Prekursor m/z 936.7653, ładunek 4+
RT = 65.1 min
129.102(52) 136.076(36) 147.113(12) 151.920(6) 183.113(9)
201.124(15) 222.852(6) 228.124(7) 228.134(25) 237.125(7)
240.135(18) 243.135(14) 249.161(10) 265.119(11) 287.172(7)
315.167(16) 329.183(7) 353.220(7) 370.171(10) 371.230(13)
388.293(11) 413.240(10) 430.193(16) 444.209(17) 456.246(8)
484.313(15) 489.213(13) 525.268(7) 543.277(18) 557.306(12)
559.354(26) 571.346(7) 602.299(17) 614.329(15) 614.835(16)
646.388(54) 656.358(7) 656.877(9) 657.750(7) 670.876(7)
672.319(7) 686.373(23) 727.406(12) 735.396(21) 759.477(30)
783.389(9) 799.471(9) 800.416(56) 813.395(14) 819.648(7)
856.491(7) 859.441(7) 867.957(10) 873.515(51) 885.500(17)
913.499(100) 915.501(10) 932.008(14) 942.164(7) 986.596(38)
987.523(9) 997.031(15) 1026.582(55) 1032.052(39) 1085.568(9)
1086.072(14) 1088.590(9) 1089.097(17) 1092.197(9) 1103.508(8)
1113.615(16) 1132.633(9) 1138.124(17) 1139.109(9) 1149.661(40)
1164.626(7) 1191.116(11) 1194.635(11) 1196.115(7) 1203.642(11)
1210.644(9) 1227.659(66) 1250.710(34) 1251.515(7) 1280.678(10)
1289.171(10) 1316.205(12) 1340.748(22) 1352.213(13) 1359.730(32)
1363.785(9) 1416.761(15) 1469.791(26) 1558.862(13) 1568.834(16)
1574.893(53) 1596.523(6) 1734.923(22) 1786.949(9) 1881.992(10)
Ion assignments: 129.102 y1-H2O+, 136.076 Imm-Y, 147.113 y1+, 183.113 int LS-H2O, 201.124 int LS, 228.134 int NI, 237.125 int TY-CO, 243.135 int LE, 265.119 int TY, 315.167 int NLS, 329.183 int AEK, 353.220 b3-H2O+, 371.230 b3+, 388.293 y3+, 413.240 int EVLA, 430.193 int LSDN, 456.246 int DNII, 484.313 b4+, 489.213 int AEKC(cam), 557.306 b10++, 559.354 y5+, 571.346 b5+, 614.329 b12++, 614.835 b12++ iso1, 646.388 y6+, 670.876 b13++, 686.373 b6+, 735.396 b14++, 759.477 y7+, 783.389 b7-NH3+, 800.416 b7+, 856.491 y8-NH3+, 859.441 y15-NH3++, 867.957 y15++, 873.515 y8+, 885.500 a8+, 913.499 b8+, 932.008 y16++, 986.596 y9+, 987.523 y17-H2O++, 1026.582 b9+, 1032.052 y18++, 1085.568 b20++, 1086.072 b20++ iso1, 1088.590 y19++, 1089.097 y19++ iso1, 1113.615 b10+, 1132.633 y10-NH3+, 1138.124 y20++, 1149.661 y10+, 1191.116 b22++, 1210.644 b12-NH3+, 1227.659 b12+, 1250.710 y11+, 1289.171 b24-H2O++, 1316.205 y24++, 1340.748 b13+, 1359.730 y25++, 1363.785 y12+, 1469.791 b14+, 1568.834 b15+, 1574.893 y14+, 1734.923 y15+, 1881.992 b18+
Candidate: KLELSDNIISGGLEVLAEKC(cam)PNLTYLNLSGNKIK
Estimated confidence: 99%
Runners-up: none
Intensity explained: 79%
Bonds covered: 26 of 33
From protein: Acidic leucine-rich nuclear phosphoprotein 32 family member E (ANP32E, Q9BTT0)
Position in protein: 68-101
Order not fixed by the main ion series: K1-E3, A17-E18, P21-N22, G30-N31, K32-I33

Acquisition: Species of origin: Homo sapiens. Experimental condition: clinical group: histologically normal; time: fetal; material: testis; extract: basic reversed-phase peptide fractionation; method: basic reversed-phase fractionation, LTQ Orbitrap Elite; fraction: 01. Peptides were generated by digestion with trypsin. Fragmentation used: HCD.